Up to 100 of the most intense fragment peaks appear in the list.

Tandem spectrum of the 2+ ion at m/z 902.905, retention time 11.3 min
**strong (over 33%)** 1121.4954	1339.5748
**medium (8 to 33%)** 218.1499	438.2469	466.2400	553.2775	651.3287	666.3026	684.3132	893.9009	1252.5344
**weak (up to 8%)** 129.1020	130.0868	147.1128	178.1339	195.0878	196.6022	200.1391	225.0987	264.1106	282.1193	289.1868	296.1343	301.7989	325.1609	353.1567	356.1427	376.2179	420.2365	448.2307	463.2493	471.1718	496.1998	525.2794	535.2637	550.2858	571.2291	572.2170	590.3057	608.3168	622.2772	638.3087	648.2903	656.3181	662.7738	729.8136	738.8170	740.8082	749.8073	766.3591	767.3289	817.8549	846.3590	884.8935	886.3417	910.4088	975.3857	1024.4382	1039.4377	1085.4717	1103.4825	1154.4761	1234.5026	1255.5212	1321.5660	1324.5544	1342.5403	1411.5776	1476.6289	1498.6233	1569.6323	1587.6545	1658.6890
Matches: {"LGTGHSMPEEDTSSSAAK": "confident"}
Elemental formula: C72H117N21O31S; Intensity explained: 91%; Backbone bonds with an ion: 17 of 17; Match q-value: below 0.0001; Order not shown by the fragments: none
Fragment assignments: [(129.1020, "y1-H2O+"), (130.0868, "y1-NH3+"), (147.1128, "y1+"), (195.0878, "internal GH"), (200.1391, "y2-H2O+"), (218.1499, "y2+"), (225.0987, "internal HS"), (264.1106, "internal GHS-H2O"), (282.1193, "internal GHS"), (289.1868, "y3+"), (296.1343, "internal TGH"), (353.1567, "internal GTGH"), (356.1427, "internal PEE"), (376.2179, "y4+"), (438.2469, "a5+"), (448.2307, "b5-H2O+"), (463.2493, "y5+"), (466.2400, "b5+"), (471.1718, "internal PEED"), (525.2794, "a6+"), (535.2637, "b6-H2O+"), (550.2858, "y6+"), (553.2775, "b6+"), (572.2170, "internal PEEDT"), (651.3287, "y7+"), (656.3181, "a7+"), (662.7738, "b13-H2O++"), (666.3026, "b7-H2O+"), (684.3132, "b7+"), (729.8136, "y14-H2O++"), (738.8170, "y14++"), (749.8073, "b15-H2O++"), (766.3591, "y8+"), (767.3289, "y15++"), (817.8549, "y16++"), (846.3590, "y17++"), (893.9009, "p-H2O++"), (910.4088, "b9+"), (1024.4382, "y10+"), (1039.4377, "b10+"), (1103.4825, "y11-H2O+"), (1121.4954, "y11+"), (1154.4761, "b11+"), (1252.5344, "y12+"), (1255.5212, "b12+"), (1321.5660, "y13-H2O+"), (1324.5544, "b13-H2O+"), (1339.5748, "y13+"), (1342.5403, "b13+"), (1411.5776, "b14-H2O+"), (1476.6289, "y14+"), (1498.6233, "b15-H2O+"), (1569.6323, "b16-H2O+"), (1587.6545, "b16+"), (1658.6890, "b17+")]

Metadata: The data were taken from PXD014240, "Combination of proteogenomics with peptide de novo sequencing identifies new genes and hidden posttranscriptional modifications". The biological source of the sample is Sordaria macrospora. Protein digestion was performed with trypsin.